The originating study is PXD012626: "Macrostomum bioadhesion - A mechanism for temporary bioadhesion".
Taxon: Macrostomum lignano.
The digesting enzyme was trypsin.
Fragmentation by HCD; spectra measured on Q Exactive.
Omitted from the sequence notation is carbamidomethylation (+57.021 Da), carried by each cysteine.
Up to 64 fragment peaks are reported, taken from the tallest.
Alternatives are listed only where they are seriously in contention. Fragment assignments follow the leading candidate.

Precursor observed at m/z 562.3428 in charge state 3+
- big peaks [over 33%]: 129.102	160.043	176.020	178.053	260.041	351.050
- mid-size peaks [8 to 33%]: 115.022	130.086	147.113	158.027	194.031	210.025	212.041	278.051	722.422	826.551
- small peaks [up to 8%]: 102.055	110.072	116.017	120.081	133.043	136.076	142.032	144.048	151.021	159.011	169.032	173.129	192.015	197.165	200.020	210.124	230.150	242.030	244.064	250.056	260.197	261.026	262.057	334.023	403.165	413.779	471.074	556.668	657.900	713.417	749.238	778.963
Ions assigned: 147.113 [y1]; 260.197 [y2]; 826.551 [y7]; 413.779 [y7++]; 657.900 [y11++]; 722.422 [y12++]; 778.963 [y13++]; 713.417 [b12++]; 129.102 [y1-H2O]; 130.086 [y1-NH3]; 556.668 [p-NH3+++]; 102.055 [immonium E]; 133.043 [immonium C(cam)]
Call: KIECVTKPVRTILK, 0.90
Mods: only the fixed ones; Formula: C75H137N21O20S; Monoisotopic mass: 1684.0069 Da; Bonds covered: 6 of 13; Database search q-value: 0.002; Measured neutral mass: 1684.007 Da